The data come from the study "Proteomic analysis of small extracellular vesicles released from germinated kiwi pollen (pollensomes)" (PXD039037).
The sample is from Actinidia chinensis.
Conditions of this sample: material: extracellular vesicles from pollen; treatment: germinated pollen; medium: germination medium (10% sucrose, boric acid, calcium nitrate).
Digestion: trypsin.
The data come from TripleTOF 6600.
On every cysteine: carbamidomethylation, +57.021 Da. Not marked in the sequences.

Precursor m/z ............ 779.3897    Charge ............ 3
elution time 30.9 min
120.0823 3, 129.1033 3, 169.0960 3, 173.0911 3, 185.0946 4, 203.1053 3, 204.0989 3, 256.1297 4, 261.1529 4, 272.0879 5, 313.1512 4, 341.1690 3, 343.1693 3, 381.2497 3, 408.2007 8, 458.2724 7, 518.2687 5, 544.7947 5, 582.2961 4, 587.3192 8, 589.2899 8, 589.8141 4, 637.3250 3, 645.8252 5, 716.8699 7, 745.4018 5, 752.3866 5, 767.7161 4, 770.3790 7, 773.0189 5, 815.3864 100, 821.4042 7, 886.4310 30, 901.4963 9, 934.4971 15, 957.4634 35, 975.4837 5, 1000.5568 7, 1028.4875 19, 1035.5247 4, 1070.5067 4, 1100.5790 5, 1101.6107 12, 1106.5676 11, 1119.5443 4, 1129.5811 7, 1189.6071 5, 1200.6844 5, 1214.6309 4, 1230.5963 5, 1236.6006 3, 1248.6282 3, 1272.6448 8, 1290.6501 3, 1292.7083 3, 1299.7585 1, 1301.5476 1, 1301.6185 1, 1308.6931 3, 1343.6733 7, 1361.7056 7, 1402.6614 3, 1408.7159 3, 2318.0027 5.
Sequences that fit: {"TEKFDSLITATTAAAPEAAADNK": "90%"}
PTMs: none
Calculated mass: 2335.1543 Da
Intensity explained: 64%
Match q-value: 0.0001
Observed mass: 2335.147 Da
Residues whose order the peaks leave open: T1-L7, P16-E17, A18-D21, N22-K23
Peak assignments:
ion	m/z
imm(F)	120.0823
y1-H2O	129.1033
int AP	169.0960
int TA	173.0911
a2	203.1053
y2	261.1529
y8²⁺	408.2007
b9²⁺	518.2687
b10-H2O²⁺	544.7947
y6	589.2899
b12-H2O²⁺	645.8252
b14-H2O²⁺	716.8699
b15-H2O²⁺	752.3866
y8	815.3864
b7	821.4042
y9	886.4310
b8	934.4971
y10	957.4634
y11	1028.4875
b9	1035.5247
b10	1106.5676
b11-H2O	1189.6071
y13	1230.5963
b12-H2O	1290.6501
y14	1301.6185
b12	1308.6931
b13-H2O	1361.7056
y15	1402.6614